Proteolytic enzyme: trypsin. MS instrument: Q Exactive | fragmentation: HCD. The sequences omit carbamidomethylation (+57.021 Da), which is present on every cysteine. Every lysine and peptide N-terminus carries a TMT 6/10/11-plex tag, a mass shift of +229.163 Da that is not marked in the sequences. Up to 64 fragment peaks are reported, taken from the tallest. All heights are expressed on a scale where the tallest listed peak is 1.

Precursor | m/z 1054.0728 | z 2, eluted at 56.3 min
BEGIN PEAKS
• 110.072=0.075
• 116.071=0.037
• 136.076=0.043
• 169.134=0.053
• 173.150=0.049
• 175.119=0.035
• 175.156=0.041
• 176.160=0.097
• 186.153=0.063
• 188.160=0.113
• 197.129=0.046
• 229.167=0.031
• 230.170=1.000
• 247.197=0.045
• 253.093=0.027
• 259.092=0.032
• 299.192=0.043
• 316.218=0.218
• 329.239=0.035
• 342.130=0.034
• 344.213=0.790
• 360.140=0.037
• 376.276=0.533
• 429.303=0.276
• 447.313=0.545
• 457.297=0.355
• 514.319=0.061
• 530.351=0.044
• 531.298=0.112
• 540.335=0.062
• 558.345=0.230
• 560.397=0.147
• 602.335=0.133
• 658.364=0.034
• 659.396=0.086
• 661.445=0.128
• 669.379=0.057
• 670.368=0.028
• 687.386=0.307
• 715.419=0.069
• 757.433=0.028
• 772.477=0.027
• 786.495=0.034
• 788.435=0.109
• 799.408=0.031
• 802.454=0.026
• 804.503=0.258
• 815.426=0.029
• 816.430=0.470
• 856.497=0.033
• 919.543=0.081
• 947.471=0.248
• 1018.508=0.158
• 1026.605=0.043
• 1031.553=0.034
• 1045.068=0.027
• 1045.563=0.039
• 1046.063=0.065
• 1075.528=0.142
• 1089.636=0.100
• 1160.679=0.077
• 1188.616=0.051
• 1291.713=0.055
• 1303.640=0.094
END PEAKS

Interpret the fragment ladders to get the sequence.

At charge 2+, a precursor m/z of 1054.0728 gives a neutral mass of 2106.131 Da.

y series (read from the C-terminus; start 19.018, water plus a proton):
y1 376.276: +357.258 = K(+229.16)
y2 447.313: +71.037 = A
y3 560.397: +113.084 = L/I
y4 661.445: +101.048 = T
y5 804.503: +143.058 = E(+14.02)
y? 1089.636: +285.133 = a gap that could be E + R, or V + W
y? 1160.679: +71.043 = A
y? 1291.713: +131.034 = M
Last y ion to MH+: 815.43 = an unresolved gap

b-ion ladder, read starting at the N-terminus, from a single proton (1.007):
b1 344.213: +343.206 = N with the terminal +229.16
b2 457.297: +113.084 = L/I
b3 558.345: +101.048 = T
b4 687.386: +129.041 = E
b5 816.430: +129.044 = E
b6 947.471: +131.041 = M
b7 1018.508: +71.037 = A
b8 1075.528: +57.020 = G
b9 1188.616: +113.088 = L/I
b10 1303.640: +115.024 = D

Assigned peptide NLTEEMAGLDE(+14.02)TIAK, theoretical mass 2106.128 Da. Telling L from I takes more than these masses.

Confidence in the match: 0.90
Labelled peaks: intact tag 230.170 | int. EE 259.092 | a1 316.218 | int. TEE-H2O 342.130 | b1 344.213 | int. TEE 360.140 | y1 376.276 | a2 429.303 | y2 447.313 | b2 457.297 | a3 530.351 | b3-H2O 540.335 | b3 558.345 | y3 560.397 | a4 659.396 | y4 661.445 | b4-H2O 669.379 | b4 687.386 | y5-H2O 786.495 | a5 788.435 | b5-NH3 799.408 | y5 804.503 | b5 816.430 | b6 947.471 | b7 1018.508 | precursor-H2O^2+ 1045.068 | precursor-NH3^2+ 1045.563 | precursor-NH3^2+ 13C 1046.063 | b8 1075.528 | y8 1089.636 | y9 1160.679 | b9 1188.616 | y10 1291.713 | b10 1303.640